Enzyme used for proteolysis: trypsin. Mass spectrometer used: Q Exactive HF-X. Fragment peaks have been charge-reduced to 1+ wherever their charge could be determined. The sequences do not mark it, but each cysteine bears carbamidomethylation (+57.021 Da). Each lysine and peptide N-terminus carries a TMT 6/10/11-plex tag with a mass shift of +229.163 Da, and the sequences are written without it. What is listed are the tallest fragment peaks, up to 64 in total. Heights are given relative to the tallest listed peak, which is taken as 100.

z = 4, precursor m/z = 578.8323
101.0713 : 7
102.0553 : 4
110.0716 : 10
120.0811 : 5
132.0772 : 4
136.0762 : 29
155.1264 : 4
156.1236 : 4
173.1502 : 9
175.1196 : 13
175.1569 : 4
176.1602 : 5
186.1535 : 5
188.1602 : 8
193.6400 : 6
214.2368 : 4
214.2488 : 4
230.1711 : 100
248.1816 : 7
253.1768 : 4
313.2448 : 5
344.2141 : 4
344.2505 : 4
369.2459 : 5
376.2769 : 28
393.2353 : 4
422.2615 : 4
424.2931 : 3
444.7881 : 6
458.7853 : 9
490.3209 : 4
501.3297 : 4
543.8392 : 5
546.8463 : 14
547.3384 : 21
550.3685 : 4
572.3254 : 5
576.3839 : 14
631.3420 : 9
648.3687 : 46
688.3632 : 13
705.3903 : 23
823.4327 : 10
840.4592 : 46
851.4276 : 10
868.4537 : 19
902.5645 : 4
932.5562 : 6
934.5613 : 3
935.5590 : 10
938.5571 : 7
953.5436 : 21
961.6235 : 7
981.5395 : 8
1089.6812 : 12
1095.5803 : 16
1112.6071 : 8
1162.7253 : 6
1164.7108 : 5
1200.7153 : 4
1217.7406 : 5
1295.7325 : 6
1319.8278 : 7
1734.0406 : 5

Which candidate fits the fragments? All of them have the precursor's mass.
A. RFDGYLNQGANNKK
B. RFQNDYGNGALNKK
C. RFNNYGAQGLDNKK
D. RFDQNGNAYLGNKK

Candidate A. Match counts for b and y ions: 11 for A, 3 for B, 3 for C and 4 for D.

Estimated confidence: 0.99
Peak assignments: 101.07 imm(Q), 120.08 imm(F), 136.08 imm(Y), 193.64 b1++, 230.17 cleaved tag, 376.28 y1+, 424.29 y3++, 631.34 b3-NH3+, 648.37 b3+, 688.36 b4-NH3+, 705.39 b4+, 840.46 a5+, 851.43 b5-NH3+, 868.45 b5+, 953.54 a6+, 961.62 y4+, 981.54 b6+, 1089.68 y6+, 1095.58 b7+, 1200.72 y7-NH3+, 1217.74 y7+